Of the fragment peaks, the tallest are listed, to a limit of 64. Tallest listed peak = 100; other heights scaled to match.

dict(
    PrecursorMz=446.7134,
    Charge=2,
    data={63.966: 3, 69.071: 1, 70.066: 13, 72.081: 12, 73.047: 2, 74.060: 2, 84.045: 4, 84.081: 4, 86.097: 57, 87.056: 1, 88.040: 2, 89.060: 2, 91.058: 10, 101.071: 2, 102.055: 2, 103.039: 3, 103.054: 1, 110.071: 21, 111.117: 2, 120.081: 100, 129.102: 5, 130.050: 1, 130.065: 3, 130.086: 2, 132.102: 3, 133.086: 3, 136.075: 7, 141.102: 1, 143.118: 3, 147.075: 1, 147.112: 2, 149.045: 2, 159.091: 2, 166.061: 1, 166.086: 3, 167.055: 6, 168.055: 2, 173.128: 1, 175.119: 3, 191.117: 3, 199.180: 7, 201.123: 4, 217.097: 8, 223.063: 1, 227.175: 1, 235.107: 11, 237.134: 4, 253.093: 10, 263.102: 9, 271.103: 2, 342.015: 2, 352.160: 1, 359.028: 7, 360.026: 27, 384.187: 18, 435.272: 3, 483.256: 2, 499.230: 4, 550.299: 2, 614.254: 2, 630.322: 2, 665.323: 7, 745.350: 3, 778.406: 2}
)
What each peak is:
132.102,y1
384.187,y3
483.256,y4
630.322,y5
745.350,y6
263.102,b2
235.107,a2
237.134,internal VH
253.093,internal HD
352.160,internal VHD
499.230,internal DFVH
72.081,immonium V
86.097,immonium L/I
88.040,immonium D
110.071,immonium H
120.081,immonium F
Peptide candidates:
#1 FDFVHDL | moderate
Measured neutral mass: 891.412 Da

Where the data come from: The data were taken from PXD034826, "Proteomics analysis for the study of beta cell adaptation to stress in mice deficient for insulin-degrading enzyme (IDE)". Organism: Mus musculus. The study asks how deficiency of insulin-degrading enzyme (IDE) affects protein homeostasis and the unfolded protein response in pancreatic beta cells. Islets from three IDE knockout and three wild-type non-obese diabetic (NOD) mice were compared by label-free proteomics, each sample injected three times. Sample details: strain: NOD; material: pancreatic islets. Peptides were produced with trypsin as the protease. Spectrometer: timsTOF. Fragment peaks have been charge-reduced to 1+ wherever their charge could be determined.